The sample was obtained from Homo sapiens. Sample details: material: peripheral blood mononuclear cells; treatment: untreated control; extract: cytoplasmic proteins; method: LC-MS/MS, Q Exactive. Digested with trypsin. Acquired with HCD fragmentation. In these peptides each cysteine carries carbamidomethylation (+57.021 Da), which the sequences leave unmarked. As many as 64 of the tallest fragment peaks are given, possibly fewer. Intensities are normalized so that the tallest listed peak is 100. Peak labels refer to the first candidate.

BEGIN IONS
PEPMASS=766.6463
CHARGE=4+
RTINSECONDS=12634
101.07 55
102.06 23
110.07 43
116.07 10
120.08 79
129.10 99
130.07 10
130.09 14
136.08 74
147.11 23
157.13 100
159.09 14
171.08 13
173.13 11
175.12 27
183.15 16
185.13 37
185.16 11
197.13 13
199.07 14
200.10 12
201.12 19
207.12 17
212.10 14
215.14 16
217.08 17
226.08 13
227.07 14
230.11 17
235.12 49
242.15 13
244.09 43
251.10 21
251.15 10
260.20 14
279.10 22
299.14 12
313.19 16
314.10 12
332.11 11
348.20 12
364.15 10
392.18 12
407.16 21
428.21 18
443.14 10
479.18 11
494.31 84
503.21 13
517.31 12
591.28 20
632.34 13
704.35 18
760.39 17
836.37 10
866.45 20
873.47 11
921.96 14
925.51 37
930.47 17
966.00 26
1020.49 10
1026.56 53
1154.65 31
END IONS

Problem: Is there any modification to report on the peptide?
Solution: The answer is no.

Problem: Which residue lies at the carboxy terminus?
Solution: Lysine, symbol K.

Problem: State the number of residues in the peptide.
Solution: 28 residues in total.

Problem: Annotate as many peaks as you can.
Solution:
  147.11 y1
  260.20 y2
  494.31 y4
  925.51 y9
  1026.56 y10
  1154.65 y11
  866.45 y16 2+
  930.47 y17 2+
  966.00 y18 2+
  185.13 b2
  313.19 b3
  428.21 b4
  591.28 b5
  704.35 b6
  129.10 y1-H2O
  130.09 y1-NH3
  921.96 y17-NH3 2+
  157.13 a2
  173.13 int. LS-CO
  199.07 int. SE-H2O
  200.10 int. AQ
  201.12 int. LS
  207.12 int. PH-CO
  212.10 int. TQ-H2O
  217.08 int. SE
  230.11 int. TQ
  235.12 int. PH
  242.15 int. IQ
  244.09 int. QD
  251.10 int. DY-CO
  251.15 int. HL
  279.10 int. DY
  314.10 int. DSE-H2O
  332.11 int. DSE
  348.20 int. LPH
  364.15 int. SEF
  392.18 int. DYL
  407.16 int. QDY
  479.18 int. DSEF
  101.07 imm Q
  102.06 imm E
  110.07 imm H
  120.08 imm F
  136.08 imm Y

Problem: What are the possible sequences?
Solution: AIQDYLSTQLAQDSEFVKTGSSSLPHLK - 99%

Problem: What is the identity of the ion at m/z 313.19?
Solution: The identity of the m/z 313.19 peak is b3: the first 3 residues (AIQ), charge 1+.

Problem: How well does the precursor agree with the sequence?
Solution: That is an error of 0.0 ppm, since the calculated m/z is 766.6463.

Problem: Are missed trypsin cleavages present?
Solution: No cut occurred after K18, so the count is 1.

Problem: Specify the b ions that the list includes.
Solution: b2, b3, b4, b5 and b6.